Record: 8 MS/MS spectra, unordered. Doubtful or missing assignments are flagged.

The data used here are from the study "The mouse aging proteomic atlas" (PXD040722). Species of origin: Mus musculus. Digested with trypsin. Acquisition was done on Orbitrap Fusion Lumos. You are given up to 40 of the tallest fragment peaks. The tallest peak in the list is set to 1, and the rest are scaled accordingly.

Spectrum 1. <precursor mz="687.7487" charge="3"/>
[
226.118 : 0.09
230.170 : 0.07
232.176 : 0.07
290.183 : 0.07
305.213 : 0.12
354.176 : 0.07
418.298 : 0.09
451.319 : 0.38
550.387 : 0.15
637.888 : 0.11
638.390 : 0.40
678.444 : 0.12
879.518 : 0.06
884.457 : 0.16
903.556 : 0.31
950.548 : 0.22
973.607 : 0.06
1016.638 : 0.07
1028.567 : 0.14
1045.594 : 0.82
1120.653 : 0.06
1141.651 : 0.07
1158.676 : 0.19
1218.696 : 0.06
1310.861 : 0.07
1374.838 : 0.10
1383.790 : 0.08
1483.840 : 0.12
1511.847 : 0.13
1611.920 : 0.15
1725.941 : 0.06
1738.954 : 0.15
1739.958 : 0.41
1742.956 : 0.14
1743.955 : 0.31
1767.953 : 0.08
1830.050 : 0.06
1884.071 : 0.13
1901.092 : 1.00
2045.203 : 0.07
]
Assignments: whole tag (305.21); internal-PQQ (354.18); b1 (418.30); y1 (451.32); y2 (550.39); y3 (678.44); y5 (903.56); y6 (1016.64); b6-NH3 (1028.57); b6 (1045.59); b7-NH3 (1141.65); b7 (1158.68); b9 (1383.79); b10 (1511.85)
Suggested sequence: [TMTpro]-LNLREDIPQQVK[TMTpro] (almost certain)

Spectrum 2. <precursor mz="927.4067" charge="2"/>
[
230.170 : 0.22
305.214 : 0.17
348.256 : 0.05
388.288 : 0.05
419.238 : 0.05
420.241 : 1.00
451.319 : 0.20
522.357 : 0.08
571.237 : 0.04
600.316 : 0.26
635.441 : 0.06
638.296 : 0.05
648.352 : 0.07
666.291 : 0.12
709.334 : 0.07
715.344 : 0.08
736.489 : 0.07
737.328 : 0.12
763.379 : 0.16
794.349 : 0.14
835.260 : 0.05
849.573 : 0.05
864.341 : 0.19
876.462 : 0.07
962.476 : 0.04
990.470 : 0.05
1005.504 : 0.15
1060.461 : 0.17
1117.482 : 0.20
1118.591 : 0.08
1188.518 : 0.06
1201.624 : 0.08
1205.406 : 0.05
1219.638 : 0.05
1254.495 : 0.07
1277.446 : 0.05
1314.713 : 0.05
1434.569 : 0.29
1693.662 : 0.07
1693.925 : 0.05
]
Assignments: whole tag (305.21); b1 (420.24); y1 (451.32); internal-PC[+45.9877]AGPV (571.24); y2 (600.32); a3 (638.30); b3 (666.29); a4 (709.33); y3 (715.34); b4 (737.33); b5 (794.35); y4 (864.34); a7 (962.48); b7 (990.47); y6 (1060.46); y7 (1117.48); y8 (1188.52); b9 (1254.50); y10 (1434.57)
Suggested sequence: [+304.2071]-DPC[+45.9877]AGPVC[+45.9877]DC[+45.9877]K[+304.2071] (highly likely)

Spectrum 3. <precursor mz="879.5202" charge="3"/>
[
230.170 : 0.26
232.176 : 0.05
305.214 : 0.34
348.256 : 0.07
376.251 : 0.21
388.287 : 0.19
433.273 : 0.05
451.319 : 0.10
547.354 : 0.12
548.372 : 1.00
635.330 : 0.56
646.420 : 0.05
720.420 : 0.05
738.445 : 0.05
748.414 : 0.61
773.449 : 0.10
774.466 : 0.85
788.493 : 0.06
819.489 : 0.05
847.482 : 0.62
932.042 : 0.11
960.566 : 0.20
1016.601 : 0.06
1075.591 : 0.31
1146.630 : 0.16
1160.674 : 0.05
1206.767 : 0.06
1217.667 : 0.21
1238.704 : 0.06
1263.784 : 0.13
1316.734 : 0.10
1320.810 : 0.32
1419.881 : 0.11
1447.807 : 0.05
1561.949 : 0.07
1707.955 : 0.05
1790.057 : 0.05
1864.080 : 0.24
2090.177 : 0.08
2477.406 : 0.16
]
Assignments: whole tag (305.21); a1 (348.26); b1 (376.25); b2 (433.27); y1 (451.32); internal-GGK[TMTpro] (547.35); y2 (548.37); b4 (635.33); internal-VGGK[TMTpro] (646.42); a5 (720.42); b5 (748.41); y4 (774.47); a6 (819.49); b6 (847.48); b14++ (932.04); b7 (960.57); b8 (1075.59); b9 (1146.63); y5 (1206.77); b10 (1217.67); y6 (1263.78); b11 (1316.73); y7 (1320.81); y8 (1419.88); y10 (1561.95); y12 (1790.06)
Suggested sequence: [TMTpro]-AGSDLVLDAAVGGK[TMTpro]PEPK[TMTpro] (almost certain)

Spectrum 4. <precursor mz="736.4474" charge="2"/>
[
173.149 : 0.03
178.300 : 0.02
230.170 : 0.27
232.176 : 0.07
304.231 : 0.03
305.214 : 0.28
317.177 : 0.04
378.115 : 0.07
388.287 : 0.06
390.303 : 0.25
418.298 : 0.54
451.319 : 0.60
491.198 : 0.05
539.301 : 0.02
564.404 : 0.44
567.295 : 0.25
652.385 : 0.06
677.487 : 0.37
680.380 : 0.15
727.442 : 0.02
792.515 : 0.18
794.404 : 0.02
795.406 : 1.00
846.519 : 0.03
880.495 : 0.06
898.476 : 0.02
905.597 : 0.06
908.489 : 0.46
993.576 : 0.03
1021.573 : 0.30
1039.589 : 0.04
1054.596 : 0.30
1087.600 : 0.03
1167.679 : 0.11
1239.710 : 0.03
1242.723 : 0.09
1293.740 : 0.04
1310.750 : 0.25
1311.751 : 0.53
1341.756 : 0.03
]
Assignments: whole tag (305.21); internal-C[+45.9877]LD (378.12); a1 (390.30); b1 (418.30); y1 (451.32); internal-C[+45.9877]LDI (491.20); a2 (539.30); y2 (564.40); b2 (567.30); a3 (652.39); y3 (677.49); b3 (680.38); p-H2O++ (727.44); y4 (792.52); b4 (795.41); a5 (880.50); y5 (905.60); b5 (908.49); a6 (993.58); b6 (1021.57); y6 (1054.60)
Suggested sequence: [+304.2071]-IC[+45.9877]LDILK[+304.2071] (about even) / [+304.2071]-LC[+45.9877]LDLLK[+304.2071] (less likely)
These differ only by I and L, which have the same mass.

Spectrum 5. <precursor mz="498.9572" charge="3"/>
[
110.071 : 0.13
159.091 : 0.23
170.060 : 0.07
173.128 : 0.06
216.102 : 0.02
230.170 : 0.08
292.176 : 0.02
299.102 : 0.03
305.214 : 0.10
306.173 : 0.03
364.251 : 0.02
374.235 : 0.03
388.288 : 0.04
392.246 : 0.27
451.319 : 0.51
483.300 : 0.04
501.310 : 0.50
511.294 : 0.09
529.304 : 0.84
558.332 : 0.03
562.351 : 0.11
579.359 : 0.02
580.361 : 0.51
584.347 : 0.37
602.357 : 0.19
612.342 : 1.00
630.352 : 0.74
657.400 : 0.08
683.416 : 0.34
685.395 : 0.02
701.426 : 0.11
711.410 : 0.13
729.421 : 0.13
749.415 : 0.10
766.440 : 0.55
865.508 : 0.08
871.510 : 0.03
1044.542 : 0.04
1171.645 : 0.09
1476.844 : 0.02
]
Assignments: imm(H) (110.07); imm(W) (159.09); whole tag (305.21); a1 (364.25); b1 (392.25); y1 (451.32); a2 (501.31); b2-H2O (511.29); b2 (529.30); y2-H2O (562.35); y2 (580.36); a3 (602.36); b3-H2O (612.34); b3 (630.35); a4 (701.43); b4-H2O (711.41); b4 (729.42); y3-NH3 (749.42); y3 (766.44); y4 (865.51); b6 (1044.54)
Suggested sequence: [TMTpro]-SHTVWEK[TMTpro] (almost certain)

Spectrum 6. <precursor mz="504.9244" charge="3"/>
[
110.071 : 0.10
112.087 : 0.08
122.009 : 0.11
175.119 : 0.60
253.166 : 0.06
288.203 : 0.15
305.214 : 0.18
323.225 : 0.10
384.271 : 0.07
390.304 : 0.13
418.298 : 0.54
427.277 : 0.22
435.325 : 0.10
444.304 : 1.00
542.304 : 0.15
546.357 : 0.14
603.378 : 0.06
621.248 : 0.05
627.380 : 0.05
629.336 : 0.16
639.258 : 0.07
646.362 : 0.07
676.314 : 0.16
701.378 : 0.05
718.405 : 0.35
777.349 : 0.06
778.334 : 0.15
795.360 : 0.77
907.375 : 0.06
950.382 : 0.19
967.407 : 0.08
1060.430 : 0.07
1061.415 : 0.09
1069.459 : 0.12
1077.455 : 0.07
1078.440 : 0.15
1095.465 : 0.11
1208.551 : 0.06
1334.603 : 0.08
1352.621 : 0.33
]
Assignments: imm(R-NH3) (112.09); y1 (175.12); whole tag (305.21); a1 (390.30); b1 (418.30); y3-NH3 (427.28); y3 (444.30); y4-NH3 (542.30); b2 (546.36); b3 (603.38); y5-NH3 (629.34); y5 (646.36); b4-NH3 (701.38); b4 (718.41); y6-H2O (777.35); y6-NH3 (778.33); y6 (795.36); y8-NH3 (950.38); y8 (967.41); b7 (1069.46); y9-H2O (1077.46); y9-NH3 (1078.44); y9 (1095.47)
Suggested sequence: [+304.2071]-LQGDC[+45.9877]SDLRR (highly likely)

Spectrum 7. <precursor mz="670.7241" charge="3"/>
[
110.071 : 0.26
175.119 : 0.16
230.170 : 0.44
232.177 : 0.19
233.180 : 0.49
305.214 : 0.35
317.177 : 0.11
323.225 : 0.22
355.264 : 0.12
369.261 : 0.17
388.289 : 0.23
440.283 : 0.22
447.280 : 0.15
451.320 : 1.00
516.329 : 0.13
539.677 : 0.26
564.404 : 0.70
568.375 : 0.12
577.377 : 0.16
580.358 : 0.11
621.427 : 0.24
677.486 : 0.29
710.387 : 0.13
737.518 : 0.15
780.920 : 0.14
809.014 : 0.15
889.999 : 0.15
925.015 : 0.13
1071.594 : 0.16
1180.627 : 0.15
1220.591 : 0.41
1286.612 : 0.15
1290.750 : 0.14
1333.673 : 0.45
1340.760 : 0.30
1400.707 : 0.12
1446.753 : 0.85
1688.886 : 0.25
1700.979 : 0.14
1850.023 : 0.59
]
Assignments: whole tag (305.21); b1++ (369.26); y1 (451.32); y2 (564.40); y3 (677.49); b1 (737.52); b4 (1071.59); b5 (1220.59); b6 (1333.67); b7 (1446.75)
Suggested sequence: [+304.2071]-K[+304.2071]AC[+45.9877]NC[+45.9877]LLLK[+304.2071] (highly likely)

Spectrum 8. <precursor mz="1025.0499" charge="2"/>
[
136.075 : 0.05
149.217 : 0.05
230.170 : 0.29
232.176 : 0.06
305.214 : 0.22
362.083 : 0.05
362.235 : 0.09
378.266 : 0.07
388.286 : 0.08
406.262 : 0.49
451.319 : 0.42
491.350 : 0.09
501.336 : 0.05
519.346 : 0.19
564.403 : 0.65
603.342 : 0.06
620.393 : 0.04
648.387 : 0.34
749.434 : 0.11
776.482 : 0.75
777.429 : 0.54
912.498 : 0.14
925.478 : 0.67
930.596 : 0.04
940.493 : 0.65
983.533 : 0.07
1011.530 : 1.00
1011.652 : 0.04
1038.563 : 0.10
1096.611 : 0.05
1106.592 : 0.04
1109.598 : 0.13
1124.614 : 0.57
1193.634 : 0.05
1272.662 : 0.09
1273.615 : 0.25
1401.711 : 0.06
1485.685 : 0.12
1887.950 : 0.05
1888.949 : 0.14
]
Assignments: imm(Y) (136.08); whole tag (305.21); internal-C[+45.9877]PD (362.08); a1 (378.27); b1 (406.26); y1 (451.32); a2 (491.35); b2-H2O (501.34); b2 (519.35); y2 (564.40); a3 (620.39); b3 (648.39); a4 (749.43); y4 (776.48); b4 (777.43); a5 (912.50); y5 (925.48); b5 (940.49); a6 (983.53); b6 (1011.53); y6 (1038.56); a7 (1096.61); y7 (1109.60); b7 (1124.61); y8 (1272.66); b8 (1273.62); y9 (1401.71); b10 (1485.69)
Suggested sequence: [+304.2071]-TIEEYAIC[+45.9877]PDLK[+304.2071] (highly likely)